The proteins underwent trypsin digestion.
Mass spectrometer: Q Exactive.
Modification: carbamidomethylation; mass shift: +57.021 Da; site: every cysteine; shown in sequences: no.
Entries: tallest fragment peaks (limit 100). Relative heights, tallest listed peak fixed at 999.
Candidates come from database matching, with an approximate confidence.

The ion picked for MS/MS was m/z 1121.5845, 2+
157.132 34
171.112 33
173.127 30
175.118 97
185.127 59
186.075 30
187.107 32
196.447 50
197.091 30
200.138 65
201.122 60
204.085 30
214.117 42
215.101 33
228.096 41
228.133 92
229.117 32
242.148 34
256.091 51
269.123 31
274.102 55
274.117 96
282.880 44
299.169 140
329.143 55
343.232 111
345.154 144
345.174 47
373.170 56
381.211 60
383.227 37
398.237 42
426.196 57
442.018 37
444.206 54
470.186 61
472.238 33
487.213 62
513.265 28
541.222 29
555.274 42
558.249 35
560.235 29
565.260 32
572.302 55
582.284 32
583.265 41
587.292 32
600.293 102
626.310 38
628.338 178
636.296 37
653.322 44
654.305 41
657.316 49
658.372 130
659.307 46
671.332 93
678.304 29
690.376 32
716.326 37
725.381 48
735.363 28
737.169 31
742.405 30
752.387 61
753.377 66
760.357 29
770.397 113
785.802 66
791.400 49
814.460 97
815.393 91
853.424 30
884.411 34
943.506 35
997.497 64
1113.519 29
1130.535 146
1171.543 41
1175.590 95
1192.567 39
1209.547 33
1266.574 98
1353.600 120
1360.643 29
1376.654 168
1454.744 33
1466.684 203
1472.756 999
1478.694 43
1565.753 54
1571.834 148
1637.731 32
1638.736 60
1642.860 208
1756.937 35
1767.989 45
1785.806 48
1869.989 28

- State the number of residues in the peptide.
  Number of residues: 22.

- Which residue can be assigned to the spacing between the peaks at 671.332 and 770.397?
  The separation is 99.065, consistent with valine (V) at residue mass 99.068.

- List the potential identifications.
  GTDVNIAVPTVTMEGVSIDPVK
Assignment confidence: firm

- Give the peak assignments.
  m/z 343.23: y3
m/z 658.37: y6
m/z 814.46: y8
m/z 943.51: y9
m/z 1175.59: y11
m/z 1472.76: y14
m/z 1571.83: y15
m/z 1642.86: y16
m/z 1869.99: y18
m/z 274.10: b3
m/z 373.17: b4
m/z 487.21: b5
m/z 600.29: b6
m/z 671.33: b7
m/z 770.40: b8
m/z 1454.74: y14-H2O
m/z 256.09: b3-H2O
m/z 470.19: b5-NH3
m/z 582.28: b6-H2O
m/z 583.27: b6-NH3
m/z 653.32: b7-H2O
m/z 654.31: b7-NH3
m/z 752.39: b8-H2O
m/z 753.38: b8-NH3
m/z 345.17: a4
m/z 572.30: a6
m/z 742.41: a8
m/z 299.17: int. NIA
m/z 329.14: int. DVN
m/z 398.24: int. VNIA
m/z 659.31: int. PTVTME

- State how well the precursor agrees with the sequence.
  The calculated value is m/z 1121.5854, and the resulting error is -0.8 ppm.

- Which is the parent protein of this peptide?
  AHNAK nucleoprotein (AHNAK, A0A671VWS5), residues 6085 to 6106.